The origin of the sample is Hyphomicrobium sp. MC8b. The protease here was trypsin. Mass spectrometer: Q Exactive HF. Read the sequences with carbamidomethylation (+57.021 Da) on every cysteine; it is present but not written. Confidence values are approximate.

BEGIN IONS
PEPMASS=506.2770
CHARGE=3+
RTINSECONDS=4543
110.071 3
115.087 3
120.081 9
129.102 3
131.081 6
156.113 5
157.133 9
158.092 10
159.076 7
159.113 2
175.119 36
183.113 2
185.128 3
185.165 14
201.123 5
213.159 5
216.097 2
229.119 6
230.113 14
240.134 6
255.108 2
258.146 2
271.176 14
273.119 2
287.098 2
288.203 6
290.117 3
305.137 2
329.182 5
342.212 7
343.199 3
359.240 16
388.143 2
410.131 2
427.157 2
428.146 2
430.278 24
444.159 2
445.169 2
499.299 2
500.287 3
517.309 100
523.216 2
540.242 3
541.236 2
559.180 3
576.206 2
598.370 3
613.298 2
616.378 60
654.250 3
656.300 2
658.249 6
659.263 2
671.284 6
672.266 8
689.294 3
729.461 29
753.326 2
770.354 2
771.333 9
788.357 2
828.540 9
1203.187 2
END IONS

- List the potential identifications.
  LDGNTGMVLVSAAIR
Est. probability: 99%

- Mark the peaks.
  175.12 (y1) | 288.20 (y2) | 359.24 (y3) | 430.28 (y4) | 517.31 (y5) | 616.38 (y6) | 729.46 (y7) | 229.12 (b2) | 689.29 (b7) | 788.36 (b8) | 158.09 (y1-NH3) | 271.18 (y2-NH3) | 342.21 (y3-NH3) | 499.30 (y5-H2O) | 500.29 (y5-NH3) | 598.37 (y6-H2O) | 540.24 (b6-H2O) | 671.28 (b7-H2O) | 672.27 (b7-NH3) | 770.35 (b8-H2O) | 771.33 (b8-NH3) | 201.12 (a2) | 258.15 (a3) | 131.08 (internal TG-CO) | 157.13 (internal AI-CO) | 159.08 (internal TG) | 185.13 (internal AI) | 185.17 (internal VL-CO) | 213.16 (internal VL) | 216.10 (internal NT) | 230.11 (internal SAA) | 255.11 (internal GNT-H2O) | 273.12 (internal GNT) | 287.10 (internal DGN) | 290.12 (internal TGM) | 329.18 (internal VSAA) | 343.20 (internal SAAI) | 388.14 (internal DGNT)

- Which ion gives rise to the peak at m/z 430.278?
  The identity of the m/z 430.278 peak is y4: the last 4 residues (AAIR), charge 1+.